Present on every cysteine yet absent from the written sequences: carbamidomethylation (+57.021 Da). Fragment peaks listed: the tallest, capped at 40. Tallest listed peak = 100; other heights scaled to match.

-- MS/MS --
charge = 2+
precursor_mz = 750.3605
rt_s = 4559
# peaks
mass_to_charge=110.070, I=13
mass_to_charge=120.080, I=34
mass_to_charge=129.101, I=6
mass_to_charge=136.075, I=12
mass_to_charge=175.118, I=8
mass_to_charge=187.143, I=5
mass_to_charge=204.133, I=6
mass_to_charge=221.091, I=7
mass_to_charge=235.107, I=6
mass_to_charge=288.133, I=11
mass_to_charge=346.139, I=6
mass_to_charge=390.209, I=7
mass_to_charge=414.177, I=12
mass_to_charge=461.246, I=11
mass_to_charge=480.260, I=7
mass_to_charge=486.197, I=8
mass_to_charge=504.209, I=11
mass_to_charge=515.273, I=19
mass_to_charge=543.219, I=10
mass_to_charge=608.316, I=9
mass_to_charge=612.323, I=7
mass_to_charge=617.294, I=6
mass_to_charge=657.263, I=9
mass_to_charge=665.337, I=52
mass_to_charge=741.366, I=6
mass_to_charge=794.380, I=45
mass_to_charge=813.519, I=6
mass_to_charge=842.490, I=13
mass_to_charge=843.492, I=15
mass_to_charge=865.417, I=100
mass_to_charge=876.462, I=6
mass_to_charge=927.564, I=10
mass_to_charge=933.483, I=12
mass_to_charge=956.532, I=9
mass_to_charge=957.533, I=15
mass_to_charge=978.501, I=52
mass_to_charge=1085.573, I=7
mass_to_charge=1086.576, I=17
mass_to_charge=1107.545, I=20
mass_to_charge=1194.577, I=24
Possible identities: {"GTFSEIAEGFATNR": 0.99}
Error: +0.8 ppm; Intensity explained: 62%; Cleavages seen: 10 of 13; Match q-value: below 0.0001; Residues whose order the peaks leave open: G1-F3, T12-N13
Fragment matches:
| m/z | ion |
|---|---|
| 120.080 | F immonium |
| 175.118 | y1 |
| 235.107 | int FS |
| 288.133 | b3-18 |
| 390.209 | y3 |
| 461.246 | y4 |
| 504.209 | b5-18 |
| 608.316 | y5 |
| 617.294 | b6-18 |
| 665.337 | y6 |
| 794.380 | y7 |
| 865.417 | y8 |
| 978.501 | y9 |
| 1107.545 | y10 |
| 1194.577 | y11 |

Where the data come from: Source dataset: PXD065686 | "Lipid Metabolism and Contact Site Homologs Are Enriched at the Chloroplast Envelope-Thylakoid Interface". Organism(s): Lathyrus oleraceus. Pea chloroplasts were lysed, and membranes were separated on discontinuous then continuous sucrose gradients. Fractions were TCA-precipitated, gel-loaded and digested in-gel with trypsin. Peptides were run by nano-LC-MS/MS on a CSH C18 column with an Orbitrap Eclipse and searched with Mascot. The sample: material: chloroplast membrane fraction; extract: sucrose gradient membrane fraction, in-gel tryptic digest. Enzyme: trypsin. Spectra from Orbitrap Eclipse.